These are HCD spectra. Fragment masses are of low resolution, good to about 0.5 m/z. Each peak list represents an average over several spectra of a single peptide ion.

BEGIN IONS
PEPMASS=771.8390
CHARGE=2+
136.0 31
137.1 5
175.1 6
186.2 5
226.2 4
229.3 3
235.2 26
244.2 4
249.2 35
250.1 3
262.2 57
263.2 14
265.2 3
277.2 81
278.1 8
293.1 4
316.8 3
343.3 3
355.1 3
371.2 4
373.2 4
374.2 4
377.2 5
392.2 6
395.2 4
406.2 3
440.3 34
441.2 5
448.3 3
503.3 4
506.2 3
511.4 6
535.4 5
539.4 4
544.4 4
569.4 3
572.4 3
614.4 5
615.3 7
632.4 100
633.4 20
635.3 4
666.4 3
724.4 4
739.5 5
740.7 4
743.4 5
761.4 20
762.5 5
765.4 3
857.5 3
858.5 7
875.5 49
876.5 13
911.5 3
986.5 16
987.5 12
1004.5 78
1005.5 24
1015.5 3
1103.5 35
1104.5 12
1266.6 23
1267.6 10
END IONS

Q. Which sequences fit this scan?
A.
* FEYVENEPSADSR, firm

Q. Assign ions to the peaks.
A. 175.1 [y1], 262.2 [y2], 377.2 [y3], 448.3 [y4], 535.4 [y5], 632.4 [y6], 316.8 [y6++], 761.4 [y7], 875.5 [y8], 1004.5 [y9], 1103.5 [y10], 1266.6 [y11], 277.2 [b2], 440.3 [b3], 539.4 [b4], 911.5 [b7], 244.2 [y2-H2O], 614.4 [y6-H2O], 615.3 [y6-NH3], 743.4 [y7-H2O], 857.5 [y8-H2O], 986.5 [y9-H2O], 765.4 [b6-NH3], 249.2 [a2], 511.4 [a4], 136.0 [imm. Y], 441.2 [b3 13C], 633.4 [y6 13C], 762.5 [y7 13C], 876.5 [y8 13C], 1005.5 [y9 13C], 1104.5 [y10 13C], 1267.6 [y11 13C]

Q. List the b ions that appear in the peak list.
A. b2, b3, b4 and b7.